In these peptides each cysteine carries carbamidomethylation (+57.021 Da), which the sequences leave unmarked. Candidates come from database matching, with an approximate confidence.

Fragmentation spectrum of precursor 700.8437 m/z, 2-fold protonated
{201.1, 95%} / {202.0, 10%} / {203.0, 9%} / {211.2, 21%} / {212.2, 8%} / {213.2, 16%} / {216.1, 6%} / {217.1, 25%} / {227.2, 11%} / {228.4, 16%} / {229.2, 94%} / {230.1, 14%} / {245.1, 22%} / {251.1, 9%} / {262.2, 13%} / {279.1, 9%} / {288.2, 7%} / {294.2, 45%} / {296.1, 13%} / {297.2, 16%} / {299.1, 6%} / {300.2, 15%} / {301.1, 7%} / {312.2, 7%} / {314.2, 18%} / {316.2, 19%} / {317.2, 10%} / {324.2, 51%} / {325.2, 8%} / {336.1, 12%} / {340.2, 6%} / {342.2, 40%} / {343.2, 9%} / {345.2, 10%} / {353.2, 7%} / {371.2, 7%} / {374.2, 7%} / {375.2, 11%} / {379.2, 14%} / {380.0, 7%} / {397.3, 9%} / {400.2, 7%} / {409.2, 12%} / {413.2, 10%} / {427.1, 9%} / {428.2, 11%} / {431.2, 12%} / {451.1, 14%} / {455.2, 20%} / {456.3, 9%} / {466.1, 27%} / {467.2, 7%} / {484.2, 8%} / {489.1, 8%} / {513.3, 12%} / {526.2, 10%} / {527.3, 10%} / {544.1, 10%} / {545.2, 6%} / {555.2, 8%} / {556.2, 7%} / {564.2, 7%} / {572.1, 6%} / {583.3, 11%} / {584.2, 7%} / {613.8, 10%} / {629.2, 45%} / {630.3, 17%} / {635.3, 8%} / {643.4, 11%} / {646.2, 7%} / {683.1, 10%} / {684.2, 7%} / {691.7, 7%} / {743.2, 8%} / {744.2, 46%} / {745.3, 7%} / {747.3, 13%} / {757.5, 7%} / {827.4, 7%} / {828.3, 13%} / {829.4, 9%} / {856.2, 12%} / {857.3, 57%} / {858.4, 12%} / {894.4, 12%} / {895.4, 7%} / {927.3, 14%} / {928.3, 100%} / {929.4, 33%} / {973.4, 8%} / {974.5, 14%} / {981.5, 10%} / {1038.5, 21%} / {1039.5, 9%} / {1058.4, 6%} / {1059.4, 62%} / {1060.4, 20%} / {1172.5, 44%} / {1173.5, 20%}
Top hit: EVLMALN(+0.98)YGDFK
How sure: near certain, 98%
Modified residues: deamidation on N7; Elemental formula: C64H97N13O20S; Matched intensity: 54%; Bond coverage: 9 of 11; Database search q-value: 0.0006; Protein: Major biofilm matrix component (tasA, P54507); Protein positions: 82-93; Taxon: Bacillus subtilis; Neutral mass: 1399.673 Da
Annotation: y8 928.3; a2 201.1; b2 229.2; y9 1059.4; y7 857.3; b3-H2O 324.2; y6 744.2; y2 294.2; y5 629.2; y10 1172.5; b3 342.2; y8 M+1 929.4; y4 466.1; b4-H2O 455.2; y10 M+1 1173.5; y9 M+1 1060.4; a3 314.2; y5 M+1 630.3; b9-H2O 974.5; y3 409.2; y7 M+1 858.4; b5 544.1; b5-H2O 526.2; y4 M+1 467.2; y6 M+1 745.3; precursor-H2O 2+ 691.7

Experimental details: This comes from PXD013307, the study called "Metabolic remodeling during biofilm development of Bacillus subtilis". Species: Bacillus subtilis subsp. subtilis NCIB 3610 = ATCC 6051 = DSM 10. Experimental condition: strain: NCIB 3610; material: pellicle biofilm cells; time: 28 h. The digestion used trypsin. The data were collected using HCD fragmentation. Low-resolution MS/MS; allow 0.5 m/z on fragment masses.